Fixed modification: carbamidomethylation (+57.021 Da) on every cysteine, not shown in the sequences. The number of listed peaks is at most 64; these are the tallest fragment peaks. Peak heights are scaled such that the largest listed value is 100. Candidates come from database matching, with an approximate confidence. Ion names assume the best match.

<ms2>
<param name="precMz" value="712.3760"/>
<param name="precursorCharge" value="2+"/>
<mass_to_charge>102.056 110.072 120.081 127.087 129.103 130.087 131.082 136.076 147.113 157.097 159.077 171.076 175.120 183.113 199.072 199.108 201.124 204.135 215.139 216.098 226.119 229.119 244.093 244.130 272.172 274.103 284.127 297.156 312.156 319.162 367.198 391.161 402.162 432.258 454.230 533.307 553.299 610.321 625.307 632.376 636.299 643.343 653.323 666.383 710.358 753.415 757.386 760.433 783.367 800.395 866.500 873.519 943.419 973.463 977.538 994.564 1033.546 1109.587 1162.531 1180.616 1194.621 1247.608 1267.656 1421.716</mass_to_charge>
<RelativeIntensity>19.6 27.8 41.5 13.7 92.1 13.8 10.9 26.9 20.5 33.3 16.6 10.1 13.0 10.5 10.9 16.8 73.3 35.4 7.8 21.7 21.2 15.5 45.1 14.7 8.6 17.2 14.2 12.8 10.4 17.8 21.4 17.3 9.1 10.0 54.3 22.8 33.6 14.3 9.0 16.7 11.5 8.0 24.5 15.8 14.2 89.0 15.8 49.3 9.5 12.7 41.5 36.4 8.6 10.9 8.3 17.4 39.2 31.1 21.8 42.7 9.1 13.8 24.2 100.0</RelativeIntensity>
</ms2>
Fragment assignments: 147.11 -> y(1) +K; 204.14 -> y(2) +G; 367.20 -> y(3) +Y; 454.23 -> y(4) +S; 553.30 -> y(5) +V; 666.38 -> y(6) +I; 753.42 -> y(7) +S; 866.50 -> y(8) +I; 994.56 -> y(9) +Q; 1109.59 -> y(10) +D; 1180.62 -> y(11) +A; 1267.66 -> y(12) +S; 157.10 -> b(2) +GV; 244.13 -> b(3) +S; 130.09 -> y(1)-17; 977.54 -> y(9)-17; 226.12 -> b(3)-18; 297.16 -> b(4)-18; 653.32 -> b(7)-18; 129.10 -> a(2); 131.08 -> int SA-28; 159.08 -> int SA; 183.11 -> int IS-18; 201.12 -> int IS; 216.10 -> int DQ-28; 244.09 -> int DQ; 274.10 -> int SAD; 402.16 -> int SADQ; 136.08 -> imm Y
Candidates, best first: {"GVSADQISIVSYGK": "99%"}
Chemical formula: C62H102N16O22
Error: +1.4 ppm
Explained intensity: 56%
Bonds covered: 12 of 13
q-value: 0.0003
Protein match: Peptidoglycan-associated lipoprotein (pal, A0A0A6HGY3)
Position in protein: 137-150
Observed mass: 1422.737 Da

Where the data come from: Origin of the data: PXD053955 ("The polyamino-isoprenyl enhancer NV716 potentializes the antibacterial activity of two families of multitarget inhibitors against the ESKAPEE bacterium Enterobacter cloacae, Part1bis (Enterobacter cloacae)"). The analysed material came from Enterobacter cloacae. The sample: strain: ATCC 23355; material: cell lysate; extract: streptavidin enrichment of click-labelled proteins. Digestion: trypsin. Note that the instrument was Q Exactive Plus. Where isotope peaks gave a fragment's charge, it was converted to its singly charged m/z.